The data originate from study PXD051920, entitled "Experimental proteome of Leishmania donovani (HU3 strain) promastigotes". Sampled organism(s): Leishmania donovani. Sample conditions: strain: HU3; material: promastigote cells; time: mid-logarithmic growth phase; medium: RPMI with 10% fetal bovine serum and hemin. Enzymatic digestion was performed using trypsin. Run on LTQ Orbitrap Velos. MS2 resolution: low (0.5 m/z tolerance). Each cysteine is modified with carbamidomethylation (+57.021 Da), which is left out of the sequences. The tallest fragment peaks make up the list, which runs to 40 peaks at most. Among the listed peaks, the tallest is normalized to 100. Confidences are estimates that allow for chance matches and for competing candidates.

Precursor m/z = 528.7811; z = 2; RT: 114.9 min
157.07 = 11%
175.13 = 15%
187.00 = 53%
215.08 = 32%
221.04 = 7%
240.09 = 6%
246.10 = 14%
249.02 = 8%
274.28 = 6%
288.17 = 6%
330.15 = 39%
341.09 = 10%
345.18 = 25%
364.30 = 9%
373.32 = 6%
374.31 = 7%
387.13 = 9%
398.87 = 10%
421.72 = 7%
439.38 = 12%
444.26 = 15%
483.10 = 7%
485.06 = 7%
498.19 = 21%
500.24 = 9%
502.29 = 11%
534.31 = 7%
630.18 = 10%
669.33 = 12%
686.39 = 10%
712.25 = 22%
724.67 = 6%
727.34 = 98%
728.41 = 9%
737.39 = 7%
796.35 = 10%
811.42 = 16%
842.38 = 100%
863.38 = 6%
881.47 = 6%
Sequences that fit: {"DVDPWVVAR": "secure"}
PTMs: none; Formula: C48H73N13O14; Theoretical neutral mass: 1055.5400 Da; Precursor mass error: +7.2 ppm; Bonds covered: 6 of 8; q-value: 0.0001; Observed mass: 1055.548 Da; Residues the ladder does not order: D1-V2, P4-W5
Ions assigned: y1 (175.13); y2 (246.10); y3 (345.18); y4 (444.26); y6 (727.34); y6++ (364.30); y7 (842.38); y7++ (421.72); b2 (215.08); b3 (330.15); b6 (712.25); b7 (811.42); y1-H2O (157.07); a2 (187.00); y6 M+1 (728.41)